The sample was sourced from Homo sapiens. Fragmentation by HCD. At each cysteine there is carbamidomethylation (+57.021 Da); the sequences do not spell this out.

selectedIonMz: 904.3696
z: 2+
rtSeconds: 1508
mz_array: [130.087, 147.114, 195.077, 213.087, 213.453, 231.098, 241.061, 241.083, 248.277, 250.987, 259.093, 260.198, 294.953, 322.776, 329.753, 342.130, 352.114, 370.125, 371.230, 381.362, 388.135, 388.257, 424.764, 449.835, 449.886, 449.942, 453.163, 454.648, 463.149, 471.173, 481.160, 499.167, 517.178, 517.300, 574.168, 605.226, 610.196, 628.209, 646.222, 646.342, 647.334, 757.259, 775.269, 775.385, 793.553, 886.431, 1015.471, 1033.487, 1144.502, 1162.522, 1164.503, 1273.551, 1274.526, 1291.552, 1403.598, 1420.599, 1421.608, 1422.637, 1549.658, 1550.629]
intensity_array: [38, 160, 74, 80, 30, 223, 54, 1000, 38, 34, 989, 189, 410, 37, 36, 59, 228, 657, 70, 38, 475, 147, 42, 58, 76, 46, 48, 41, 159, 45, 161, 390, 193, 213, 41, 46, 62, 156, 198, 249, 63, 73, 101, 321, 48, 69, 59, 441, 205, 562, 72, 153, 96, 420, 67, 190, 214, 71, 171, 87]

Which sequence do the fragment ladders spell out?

The 2+ precursor ion, m/z 904.3696, has neutral mass 1806.725 Da.

Stepping through the y ions from the C-terminus, beginning from water plus a proton (19.018):
y1 147.114: +128.096 = K
y2 260.198: +113.084 = L/I
y3 388.257: +128.059 = Q
y4 517.300: +129.043 = E
y5 646.342: +129.042 = E
y6 775.385: +129.043 = E
y(n) 1162.522: +387.137 = unidentified residues
y(n) 1291.552: +129.030 = E
y(n) 1420.599: +129.047 = E
y(n) 1549.658: +129.059 = E
What is left from the last y ion to MH+: 258.07 = perhaps E + E

With a proton (1.007) as the starting point, the b ladder from the N-terminus reads:
b2 259.093: +258.086 = perhaps E + E
b3 388.135: +129.042 = E
b4 517.178: +129.043 = E
b5 646.222: +129.044 = E
b6 775.269: +129.047 = E

Joining the ladders at b 775.269 and y 775.385: 258.09 = perhaps E + E

Sequence with mass gaps: (258.086 Da)EEEE(258.09 Da)EEEQLK. L = Leu or Ile.

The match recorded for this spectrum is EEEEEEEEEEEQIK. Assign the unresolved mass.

258.086 = EE (calculated 258.085)
258.09 = EE (calculated 258.085)
The peptide's calculated mass is 1806.717 Da.

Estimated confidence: very strong, 99%
Peak annotations: {"130.09": "y1-NH3", "147.11": "y1", "231.10": "a2", "241.08": "b2-H2O", "259.09": "b2", "260.20": "y2", "370.13": "b3-H2O", "371.23": "y3-NH3", "388.14": "b3", "388.26": "y3", "499.17": "b4-H2O", "517.18": "b4", "517.30": "y4", "628.21": "b5-H2O", "646.22": "b5", "646.34": "y5", "757.26": "b6-H2O", "775.27": "b6", "775.39": "y6", "1015.47": "y8-H2O", "1144.50": "y9-H2O", "1162.52": "y9", "1273.55": "y10-H2O", "1274.53": "y10-NH3", "1291.55": "y10", "1420.60": "y11", "1421.61": "y11 isotope", "1549.66": "y12"}